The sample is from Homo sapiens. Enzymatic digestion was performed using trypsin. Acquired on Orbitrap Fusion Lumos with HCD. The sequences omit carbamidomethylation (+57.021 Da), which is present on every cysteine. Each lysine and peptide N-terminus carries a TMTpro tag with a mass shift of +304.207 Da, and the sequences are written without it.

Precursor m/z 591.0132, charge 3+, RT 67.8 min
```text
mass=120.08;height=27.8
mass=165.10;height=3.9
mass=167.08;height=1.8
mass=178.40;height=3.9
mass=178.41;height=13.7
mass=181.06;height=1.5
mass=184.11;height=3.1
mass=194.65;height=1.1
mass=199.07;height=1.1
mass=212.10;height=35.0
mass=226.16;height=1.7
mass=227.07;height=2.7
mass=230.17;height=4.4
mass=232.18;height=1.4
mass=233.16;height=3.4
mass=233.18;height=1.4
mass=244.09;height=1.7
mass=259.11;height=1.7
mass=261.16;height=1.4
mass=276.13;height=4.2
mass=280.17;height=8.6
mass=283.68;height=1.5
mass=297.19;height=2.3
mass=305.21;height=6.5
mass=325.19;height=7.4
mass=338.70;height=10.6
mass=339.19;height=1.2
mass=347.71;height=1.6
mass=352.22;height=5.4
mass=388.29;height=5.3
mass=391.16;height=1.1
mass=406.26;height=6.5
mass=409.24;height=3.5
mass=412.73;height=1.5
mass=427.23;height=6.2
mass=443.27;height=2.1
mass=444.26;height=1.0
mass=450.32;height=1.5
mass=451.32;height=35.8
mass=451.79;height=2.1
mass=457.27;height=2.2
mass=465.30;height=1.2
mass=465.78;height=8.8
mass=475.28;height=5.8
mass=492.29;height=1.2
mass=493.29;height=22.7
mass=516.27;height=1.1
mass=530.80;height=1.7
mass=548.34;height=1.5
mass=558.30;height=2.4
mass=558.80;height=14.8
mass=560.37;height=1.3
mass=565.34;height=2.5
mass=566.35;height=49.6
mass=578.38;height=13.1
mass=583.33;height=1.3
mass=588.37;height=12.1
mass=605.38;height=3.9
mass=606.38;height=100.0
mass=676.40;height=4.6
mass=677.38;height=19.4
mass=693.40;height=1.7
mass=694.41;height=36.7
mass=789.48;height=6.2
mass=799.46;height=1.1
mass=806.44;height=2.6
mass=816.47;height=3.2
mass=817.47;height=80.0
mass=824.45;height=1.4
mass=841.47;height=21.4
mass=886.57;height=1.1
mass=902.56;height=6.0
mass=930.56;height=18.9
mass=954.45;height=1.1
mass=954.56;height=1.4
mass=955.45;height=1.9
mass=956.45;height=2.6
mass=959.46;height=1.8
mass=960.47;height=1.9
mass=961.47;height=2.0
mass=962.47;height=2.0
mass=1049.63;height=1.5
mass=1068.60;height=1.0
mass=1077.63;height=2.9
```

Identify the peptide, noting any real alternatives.
TSLPNLFQDK
How sure: almost certain
Alternatives: -

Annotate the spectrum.
imm. F at 120.08, internal PN-CO at 184.11, internal PN at 212.10, y_1^2+ at 226.16, internal LF-CO at 233.16, internal QD at 244.09, internal LF at 261.16, internal FQ at 276.13, y_2^2+ at 283.68, whole tag at 305.21, internal LPN at 325.19, y_3-H2O^2+ at 338.70, y_3-NH3^2+ at 339.19, y_3^2+ at 347.71, internal FQD at 391.16, b_1 at 406.26, y_4-NH3^2+ at 412.73, y_1 at 451.32, a_2 at 465.30, b_2-H2O at 475.28, b_2 at 493.29, y_2-H2O at 548.34, y_2 at 566.35, a_3 at 578.38, y_7^2+ at 583.33, b_3-H2O at 588.37, b_3 at 606.38, y_3-H2O at 676.40, y_3-NH3 at 677.38, y_3 at 694.41, a_5 at 789.48, b_5-H2O at 799.46, b_5 at 817.47, y_4-NH3 at 824.45, y_4 at 841.47, a_6 at 902.56, b_6 at 930.56, y_5 at 954.56, a_7 at 1049.63, y_6 at 1068.60, b_7 at 1077.63

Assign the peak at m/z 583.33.
The ion observed at m/z 583.33 is y_7^2+. It represents the last 7 residues (PNLFQDK), charge 2+.

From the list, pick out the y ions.
y1, y2, y3, y4, y5, y6 and y7.